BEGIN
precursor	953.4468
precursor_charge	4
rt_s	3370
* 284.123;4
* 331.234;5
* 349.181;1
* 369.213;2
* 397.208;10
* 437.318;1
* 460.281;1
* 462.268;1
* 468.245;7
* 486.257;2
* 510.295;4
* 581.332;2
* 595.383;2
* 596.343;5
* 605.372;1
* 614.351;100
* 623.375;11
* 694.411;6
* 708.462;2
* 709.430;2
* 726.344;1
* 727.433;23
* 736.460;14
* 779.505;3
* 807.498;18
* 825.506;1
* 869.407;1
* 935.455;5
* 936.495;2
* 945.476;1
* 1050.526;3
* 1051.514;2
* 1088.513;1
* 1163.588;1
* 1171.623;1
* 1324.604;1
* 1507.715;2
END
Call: [Carbamidomethyl]-HGGYKPSDEHKTDLNPDNLQGGDDLDPNYVLSSR
ID confidence: 0.15
Lower-ranked matches: H[Carbamidomethyl]GGYKPSDEHKTDLNPDNLQGGDDLDPNYVLSSR (prob. 0.05); HGGYKPSDEH[Carbamidomethyl]KTDLNPDNLQGGDDLDPNYVLSSR (prob. 0.05)
Same sequence; the site is what is uncertain.
Observed mass: 3809.758 Da
Peak assignments (best match):
468.245 → y8(2+)
1050.526 → y9
1507.715 → y14
462.268 → y4
1324.604 → b24(2+)
1163.588 → y10
349.181 → y3
1088.513 → b19(2+)

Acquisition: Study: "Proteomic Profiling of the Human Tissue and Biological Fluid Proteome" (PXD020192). Derived from Homo sapiens. Sample conditions: material: medulla oblongata; clinical group: normal. The protein sample was treated with trypsin for digestion. These are HCD spectra acquired on Q Exactive HF.